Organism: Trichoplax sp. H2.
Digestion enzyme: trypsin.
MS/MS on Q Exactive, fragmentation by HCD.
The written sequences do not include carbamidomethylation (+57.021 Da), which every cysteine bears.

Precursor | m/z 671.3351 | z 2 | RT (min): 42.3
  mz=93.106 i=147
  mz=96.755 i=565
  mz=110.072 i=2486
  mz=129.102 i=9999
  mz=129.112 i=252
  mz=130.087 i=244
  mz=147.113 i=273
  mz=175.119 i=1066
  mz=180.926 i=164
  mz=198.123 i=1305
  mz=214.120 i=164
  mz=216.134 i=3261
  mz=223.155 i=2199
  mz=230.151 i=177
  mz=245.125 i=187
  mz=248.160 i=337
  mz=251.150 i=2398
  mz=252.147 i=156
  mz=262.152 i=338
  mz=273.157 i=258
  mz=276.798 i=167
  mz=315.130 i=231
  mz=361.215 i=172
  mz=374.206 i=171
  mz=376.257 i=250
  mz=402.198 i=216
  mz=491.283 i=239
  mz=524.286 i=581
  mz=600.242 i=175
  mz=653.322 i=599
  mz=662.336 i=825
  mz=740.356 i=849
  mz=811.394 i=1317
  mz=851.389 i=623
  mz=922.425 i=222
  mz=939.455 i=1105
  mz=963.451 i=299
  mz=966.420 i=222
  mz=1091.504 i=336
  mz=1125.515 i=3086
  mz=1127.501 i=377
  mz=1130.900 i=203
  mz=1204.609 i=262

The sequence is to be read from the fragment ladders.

Precursor m/z 671.3351 at 2+ works out to 1340.656 Da neutral mass.

y ladder, starting at 19.018 for water plus a proton, read from the C-terminus:
y1 147.113: +128.095 = K
y2 248.160: +101.047 = T
y3 376.257: +128.097 = K
y4 491.283: +115.026 = D
y? 963.451: +472.168 = an open gap
y? 1204.609: +241.158 = maybe L/I + Q; order not shown
From: last y ion; to: whole peptide (MH+); difference: 137.05 = H

Take a proton (1.007) as the start and read the b series from the N-terminus:
b2 251.150: +250.143 = maybe H + L/I; order not shown
b? 851.389: +600.239 = an open gap
b? 966.420: +115.031 = D
Gap between the last b ion and the whole peptide (MH+, less water): 357.23 = an open gap

Between the cleavages of b 251.150 and y 1204.609, by the precursor mass: 113.09 = L/I
Between the cleavages of b 251.150 and y 963.451, by the precursor mass: 128.07 = Q

So far the sequence reads HLQ[472.168 Da]DKTK, with masses in place of the unread parts. Each L may be isoleucine.

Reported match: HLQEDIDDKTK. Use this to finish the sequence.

Gap 472.168 -> EDID (472.181)
Its calculated mass is 1340.657 Da, and the precursor gives 1340.656.

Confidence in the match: confident, 99%
Labelled peaks: 129.10 [y1-H2O]; 110.07 [Imm-H]; 251.15 [b2]; 223.16 [a2]; 662.34 [precursor-H2O²⁺]; 851.39 [b7]; 248.16 [y2]; 963.45 [y8]; 147.11 [y1]; 1204.61 [y10]; 376.26 [y3]; 130.09 [y1-NH3]; 491.28 [y4]; 966.42 [b8]; 230.15 [y2-H2O]